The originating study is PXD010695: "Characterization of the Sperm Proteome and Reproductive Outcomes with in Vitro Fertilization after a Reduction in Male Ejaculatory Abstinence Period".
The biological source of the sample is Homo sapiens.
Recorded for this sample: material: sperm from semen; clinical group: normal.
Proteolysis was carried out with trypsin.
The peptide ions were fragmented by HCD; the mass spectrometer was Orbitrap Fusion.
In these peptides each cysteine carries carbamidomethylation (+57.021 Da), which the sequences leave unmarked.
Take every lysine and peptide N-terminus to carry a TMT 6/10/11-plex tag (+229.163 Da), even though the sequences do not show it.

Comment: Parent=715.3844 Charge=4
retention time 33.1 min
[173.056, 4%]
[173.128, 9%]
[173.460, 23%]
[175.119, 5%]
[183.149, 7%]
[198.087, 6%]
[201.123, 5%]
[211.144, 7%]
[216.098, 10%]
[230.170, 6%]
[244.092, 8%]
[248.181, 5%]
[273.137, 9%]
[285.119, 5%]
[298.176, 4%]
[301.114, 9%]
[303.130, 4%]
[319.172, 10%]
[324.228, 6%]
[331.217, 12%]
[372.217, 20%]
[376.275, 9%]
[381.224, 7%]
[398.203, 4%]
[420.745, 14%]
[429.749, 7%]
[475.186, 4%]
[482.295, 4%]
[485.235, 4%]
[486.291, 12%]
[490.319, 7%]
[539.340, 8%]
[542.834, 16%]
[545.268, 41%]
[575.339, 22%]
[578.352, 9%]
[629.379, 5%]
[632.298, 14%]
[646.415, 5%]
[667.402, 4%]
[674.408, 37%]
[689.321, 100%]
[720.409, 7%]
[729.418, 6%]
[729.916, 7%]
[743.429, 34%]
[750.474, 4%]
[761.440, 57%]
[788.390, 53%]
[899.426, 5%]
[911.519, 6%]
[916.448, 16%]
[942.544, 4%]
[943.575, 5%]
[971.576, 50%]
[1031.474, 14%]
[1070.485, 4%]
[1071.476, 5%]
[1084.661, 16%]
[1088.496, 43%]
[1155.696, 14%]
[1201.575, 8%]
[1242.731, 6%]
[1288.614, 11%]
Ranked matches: {"TPFVSPLLASQSLSIGN[+0.9840]QVGSPESGR": "99%"}
Chemical formula: C122[13C]4H205N32[15N]O42; Calculated monoisotopic mass: 2857.5024 Da; Precursor error: +2.1 ppm; Protein match: Acrosin-binding protein (ACRBP, Q8NEB7); Position in protein: 402-427; Species: Homo sapiens; Observed mass: 2857.508 Da
Peaks accounted for:
173.06  int(GN[+0.9840])
173.13  int(SL-CO)
175.12  y1
183.15  int(PL-CO)
201.12  int(SL)
211.14  int(PL)
216.10  y4-NH3++
230.17  tag ion
244.09  int(N[+0.9840]Q)
273.14  y5++
285.12  int(SQS-H2O)
298.18  int(SPL)
301.11  int(GN[+0.9840]Q)
303.13  int(SQS)
319.17  y3
324.23  int(PLL)
331.22  b1
482.30  int(PLLAS)
545.27  y5
575.34  b3
632.30  y6
646.42  a4
674.41  b4
689.32  y7
743.43  b5-H2O
761.44  b5
788.39  y8
899.43  y9-NH3
916.45  y9
943.58  a7
971.58  b7
1031.47  y10
1070.49  y11-H2O
1071.48  y11-NH3
1084.66  b8
1088.50  y11
1155.70  b9
1201.58  y12
1242.73  b10
1288.61  y13